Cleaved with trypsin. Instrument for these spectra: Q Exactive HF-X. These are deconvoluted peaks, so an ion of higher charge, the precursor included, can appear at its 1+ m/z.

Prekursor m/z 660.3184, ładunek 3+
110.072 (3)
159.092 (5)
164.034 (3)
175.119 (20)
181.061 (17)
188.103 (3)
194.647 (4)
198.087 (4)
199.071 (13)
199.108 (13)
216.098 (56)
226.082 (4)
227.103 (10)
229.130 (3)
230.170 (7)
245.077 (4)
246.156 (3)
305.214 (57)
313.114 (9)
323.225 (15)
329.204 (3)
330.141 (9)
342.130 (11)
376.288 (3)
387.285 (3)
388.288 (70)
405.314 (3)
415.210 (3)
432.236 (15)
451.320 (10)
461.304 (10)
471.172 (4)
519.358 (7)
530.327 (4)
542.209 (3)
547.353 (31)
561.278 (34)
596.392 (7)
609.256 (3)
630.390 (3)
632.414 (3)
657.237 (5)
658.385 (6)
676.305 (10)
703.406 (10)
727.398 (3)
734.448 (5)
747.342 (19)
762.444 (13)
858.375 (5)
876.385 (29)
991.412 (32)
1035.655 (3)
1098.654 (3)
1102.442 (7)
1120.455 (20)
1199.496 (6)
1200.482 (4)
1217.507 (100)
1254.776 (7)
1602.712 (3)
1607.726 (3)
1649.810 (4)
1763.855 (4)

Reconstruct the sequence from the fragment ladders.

For precursor m/z 660.3184 and charge 3+: neutral mass 1977.933 Da.

y ladder, starting at 19.018 for water plus a proton, read from the C-terminus:
y1 175.119: +156.101 = R
y2 246.156: +71.037 = A
y3 432.236: +186.080 = W
y4 561.278: +129.042 = E
y5 676.305: +115.027 = D
y6 747.342: +71.037 = A
y7 876.385: +129.043 = E
y8 991.412: +115.027 = D
y9 1120.455: +129.043 = E
y10 1217.507: +97.052 = P
y11 1649.810: +432.303 = K(+304.21)
y12 1763.855: +114.045 = N
Remainder from the last y ion to MH+: 215.09 = a mass that would fit N + T, or Q + S

b-ion series, N-terminus onward, starting at 1.007 (a proton):
b2 216.098: +215.091 = a mass that would fit N + T, or Q + S
b3 330.141: +114.043 = N
b4 762.444: +432.303 = K(+304.21)

The steps fix <gap 215.091>NK[TMTpro]PEDEADEWAR, where a mass stands for residues that they leave open.

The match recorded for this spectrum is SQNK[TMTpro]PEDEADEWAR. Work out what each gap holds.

SQ weighs 215.091, for the gap of 215.091.
Whole peptide: calculated 1977.935 Da, measured 1977.933.

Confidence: near certain
Fragment annotation: y1 175.119, y2 246.156, y3 432.236, y4 561.278, y5 676.305, y6 747.342, y7 876.385, y8 991.412, y9 1120.455, y10 1217.507, y10^2+ 609.256, y11 1649.810, y12 1763.855, b2 216.098, b3 330.141, b4 762.444, y2-NH3 229.130, y3-NH3 415.210, y7-H2O 858.375, y9-H2O 1102.442, y10-H2O 1199.496, y10-NH3 1200.482, b2-H2O 198.087, b2-NH3 199.071, b3-NH3 313.114, a2 188.103, a4 734.448, internal PE-CO 199.108, internal PE 227.103, internal ED 245.077, internal PED 342.130, internal PEDE 471.172, internal NK[TMTpro]-CO 519.358, internal PEDEA 542.209, internal NK[TMTpro] 547.353, internal PEDEAD 657.237, immonium W 159.092, cleaved tag 305.214